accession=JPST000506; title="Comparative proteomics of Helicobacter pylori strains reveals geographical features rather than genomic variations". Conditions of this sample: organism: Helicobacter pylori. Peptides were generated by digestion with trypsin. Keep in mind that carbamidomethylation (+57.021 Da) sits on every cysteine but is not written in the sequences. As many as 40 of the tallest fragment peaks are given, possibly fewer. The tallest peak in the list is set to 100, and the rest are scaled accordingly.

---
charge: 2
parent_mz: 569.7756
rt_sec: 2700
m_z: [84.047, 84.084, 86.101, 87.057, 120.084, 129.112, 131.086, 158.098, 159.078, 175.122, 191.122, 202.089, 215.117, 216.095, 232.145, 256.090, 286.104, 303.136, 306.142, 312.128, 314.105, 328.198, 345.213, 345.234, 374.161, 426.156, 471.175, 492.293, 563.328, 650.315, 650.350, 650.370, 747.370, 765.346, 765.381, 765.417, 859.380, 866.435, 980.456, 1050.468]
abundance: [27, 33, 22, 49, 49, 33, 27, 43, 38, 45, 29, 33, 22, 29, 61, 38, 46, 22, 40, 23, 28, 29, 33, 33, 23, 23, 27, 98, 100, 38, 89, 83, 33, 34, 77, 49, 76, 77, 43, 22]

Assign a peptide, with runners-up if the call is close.
* ASNTDSAFIGR 99%

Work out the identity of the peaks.
imm(R): 129.112
b2+: 159.078
y1+: 175.122
y2-NH3+: 215.117
int NT: 216.095
b3-NH3+: 256.090
int SAF: 306.142
y3-NH3+: 328.198
b4+: 374.161
b5-H2O+: 471.175
y4+: 492.293
y5+: 563.328
y6+: 650.370
y7-H2O+: 747.370
y7+: 765.381
y8+: 866.435
y10-NH3+: 1050.468

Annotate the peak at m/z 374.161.
That peak, m/z 374.161, is b4+: the first 4 residues (ASNT), charge 1+.